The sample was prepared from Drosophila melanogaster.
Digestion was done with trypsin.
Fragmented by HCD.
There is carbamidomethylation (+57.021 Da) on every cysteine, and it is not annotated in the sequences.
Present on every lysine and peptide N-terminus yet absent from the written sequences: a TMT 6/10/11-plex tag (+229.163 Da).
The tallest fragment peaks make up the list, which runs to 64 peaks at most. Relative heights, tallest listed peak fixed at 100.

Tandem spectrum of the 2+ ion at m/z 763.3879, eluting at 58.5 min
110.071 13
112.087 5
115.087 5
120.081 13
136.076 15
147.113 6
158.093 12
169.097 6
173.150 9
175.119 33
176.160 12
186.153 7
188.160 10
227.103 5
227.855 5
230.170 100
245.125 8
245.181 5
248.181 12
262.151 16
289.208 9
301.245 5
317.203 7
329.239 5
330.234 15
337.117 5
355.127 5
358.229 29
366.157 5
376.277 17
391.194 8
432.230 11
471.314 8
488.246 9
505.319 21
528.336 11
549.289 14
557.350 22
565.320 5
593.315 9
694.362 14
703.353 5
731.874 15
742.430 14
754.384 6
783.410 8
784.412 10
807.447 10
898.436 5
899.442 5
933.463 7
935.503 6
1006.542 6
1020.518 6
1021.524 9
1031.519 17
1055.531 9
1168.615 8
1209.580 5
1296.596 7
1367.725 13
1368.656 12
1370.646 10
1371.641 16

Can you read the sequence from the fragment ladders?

From precursor m/z 763.3879 and charge 2+, the neutral mass comes to 1524.761 Da.

y ladder from the C-terminus, baseline water + proton = 19.018:
y1 175.119: +156.101 = R
y2 262.151: +87.032 = S
y3 391.194: +129.043 = E
y 933.463: +542.269 = an open gap
y 1209.580: +276.117 = a gap that may be E + F (this step gives no order)
From the end of the y ladder to the whole peptide (MH+): 316.19 = S with the terminal +229.16

b ions in order from the N-terminus, measured from a proton (1.007):
b1 317.203: +316.196 = S with the terminal +229.16
b3 593.315: +276.112 = a gap that may be E + F (this step gives no order)
b4 694.362: +101.047 = T
b5 807.447: +113.085 = L/I
b6 935.503: +128.056 = Q
b7 1006.542: +71.039 = A

Between the cleavages of b 1006.542 and y 391.194, by the precursor mass: 129.04 = E

Result: S[276.112]TLQAEESR, incomplete where a mass is shown. L = Leu or Ile.

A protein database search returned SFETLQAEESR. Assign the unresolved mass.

The gap of 276.112 is FE, calculated 276.111.
Its calculated mass is 1524.762 Da, and the precursor gives 1524.761.

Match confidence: secure
Ions assigned: 112.087 is imm. R-NH3 | 120.081 is imm. F | 158.093 is y1-NH3 | 175.119 is y1 | 230.170 is tag ion | 245.125 is y2-NH3 | 262.151 is y2 | 289.208 is a1 | 317.203 is b1 | 391.194 is y3 | 565.320 is a3 | 593.315 is b3 | 694.362 is b4 | 754.384 is parent-H2O^2 | 807.447 is b5 | 933.463 is y8 | 935.503 is b6 | 1006.542 is b7 | 1209.580 is y10